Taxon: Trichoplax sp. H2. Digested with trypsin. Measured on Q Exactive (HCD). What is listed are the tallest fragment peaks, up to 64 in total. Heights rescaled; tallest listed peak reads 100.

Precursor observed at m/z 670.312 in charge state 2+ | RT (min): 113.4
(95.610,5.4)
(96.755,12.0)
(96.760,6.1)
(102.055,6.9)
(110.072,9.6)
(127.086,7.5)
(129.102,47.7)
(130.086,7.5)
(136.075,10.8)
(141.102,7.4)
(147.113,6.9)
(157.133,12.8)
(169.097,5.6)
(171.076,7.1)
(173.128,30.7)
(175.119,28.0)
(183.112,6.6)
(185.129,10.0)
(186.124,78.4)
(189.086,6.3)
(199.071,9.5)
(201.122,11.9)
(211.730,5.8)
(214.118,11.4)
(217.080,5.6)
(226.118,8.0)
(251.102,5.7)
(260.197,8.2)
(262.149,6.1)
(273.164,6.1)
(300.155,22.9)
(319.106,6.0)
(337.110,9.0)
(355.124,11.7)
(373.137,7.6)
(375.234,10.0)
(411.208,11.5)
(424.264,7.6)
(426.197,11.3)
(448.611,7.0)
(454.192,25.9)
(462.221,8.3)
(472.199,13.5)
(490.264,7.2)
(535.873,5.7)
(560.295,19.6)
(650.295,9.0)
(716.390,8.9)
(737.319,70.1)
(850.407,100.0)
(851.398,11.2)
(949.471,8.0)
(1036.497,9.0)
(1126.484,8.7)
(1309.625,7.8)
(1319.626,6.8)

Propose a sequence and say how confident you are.
ESSSVLSC[+57.0215]DISR (0.99)

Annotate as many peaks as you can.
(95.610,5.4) [unknown]
(96.755,12.0) [unknown]
(96.760,6.1) [unknown]
(102.055,6.9) [a1]
(110.072,9.6) [unknown]
(127.086,7.5) [unknown]
(129.102,47.7) [unknown]
(130.086,7.5) [unknown]
(136.075,10.8) [unknown]
(141.102,7.4) [unknown]
(147.113,6.9) [unknown]
(157.133,12.8) [unknown]
(169.097,5.6) [unknown]
(171.076,7.1) [unknown]
(173.128,30.7) [unknown]
(175.119,28.0) [y1]
(183.112,6.6) [unknown]
(185.129,10.0) [unknown]
(186.124,78.4) [unknown]
(189.086,6.3) [a2]
(199.071,9.5) [b2-H2O]
(201.122,11.9) [unknown]
(211.730,5.8) [unknown]
(214.118,11.4) [unknown]
(217.080,5.6) [b2]
(226.118,8.0) [unknown]
(251.102,5.7) [unknown]
(260.197,8.2) [unknown]
(262.149,6.1) [y2]
(273.164,6.1) [unknown]
(300.155,22.9) [unknown]
(319.106,6.0) [unknown]
(337.110,9.0) [unknown]
(355.124,11.7) [unknown]
(373.137,7.6) [b4-H2O]
(375.234,10.0) [y3]
(411.208,11.5) [unknown]
(424.264,7.6) [unknown]
(426.197,11.3) [unknown]
(448.611,7.0) [unknown]
(454.192,25.9) [unknown]
(462.221,8.3) [unknown]
(472.199,13.5) [b5-H2O]
(490.264,7.2) [y4]
(535.873,5.7) [unknown]
(560.295,19.6) [unknown]
(650.295,9.0) [y5]
(716.390,8.9) [unknown]
(737.319,70.1) [y6]
(850.407,100.0) [y7]
(851.398,11.2) [unknown]
(949.471,8.0) [y8]
(1036.497,9.0) [y9]
(1126.484,8.7) [unknown]
(1309.625,7.8) [unknown]
(1319.626,6.8) [unknown]

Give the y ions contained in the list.
y1, y2, y3, y4, y5, y6, y7, y8 and y9.

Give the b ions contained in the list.
b2.